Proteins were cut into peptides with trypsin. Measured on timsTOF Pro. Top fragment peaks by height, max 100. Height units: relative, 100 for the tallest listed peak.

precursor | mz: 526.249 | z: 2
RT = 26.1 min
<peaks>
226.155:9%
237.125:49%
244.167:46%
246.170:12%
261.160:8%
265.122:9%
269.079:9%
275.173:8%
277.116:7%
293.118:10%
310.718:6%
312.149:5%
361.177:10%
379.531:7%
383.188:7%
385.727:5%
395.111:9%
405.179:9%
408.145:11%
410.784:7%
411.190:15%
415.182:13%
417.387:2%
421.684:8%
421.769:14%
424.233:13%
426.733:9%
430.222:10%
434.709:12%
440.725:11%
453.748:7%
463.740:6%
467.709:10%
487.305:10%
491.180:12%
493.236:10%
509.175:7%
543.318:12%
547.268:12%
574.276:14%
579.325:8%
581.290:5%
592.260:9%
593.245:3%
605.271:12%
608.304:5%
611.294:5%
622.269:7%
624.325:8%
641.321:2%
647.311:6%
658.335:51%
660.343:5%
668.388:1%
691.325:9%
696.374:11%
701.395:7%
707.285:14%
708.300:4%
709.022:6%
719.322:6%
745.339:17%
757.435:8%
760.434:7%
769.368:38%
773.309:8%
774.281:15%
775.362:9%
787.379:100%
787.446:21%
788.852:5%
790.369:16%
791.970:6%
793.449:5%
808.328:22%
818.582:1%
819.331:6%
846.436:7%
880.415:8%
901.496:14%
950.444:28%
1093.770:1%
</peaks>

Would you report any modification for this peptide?
No, none.

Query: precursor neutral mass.
(m/z − 1.00728) × 2 = 1050.483 Da.

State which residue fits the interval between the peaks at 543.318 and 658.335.
Delta = 115.017; match: aspartate (D) (residue mass 115.027).

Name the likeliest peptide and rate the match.
TYEDLADPK [99%]

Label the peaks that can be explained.
- 244.167: y2
- 430.222: y4
- 543.318: y5
- 658.335: y6
- 787.379: y7
- 950.444: y8
- 265.122: b2
- 622.269: b5
- 808.328: b7
- 226.155: y2-H2O
- 641.321: y6-NH3
- 769.368: y7-H2O
- 491.180: b4-H2O
- 237.125: a2
- 415.182: DLAD internal

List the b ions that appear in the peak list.
b2, b5 and b7.

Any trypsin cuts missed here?
No.

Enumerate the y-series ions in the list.
y2, y4, y5, y6, y7 and y8.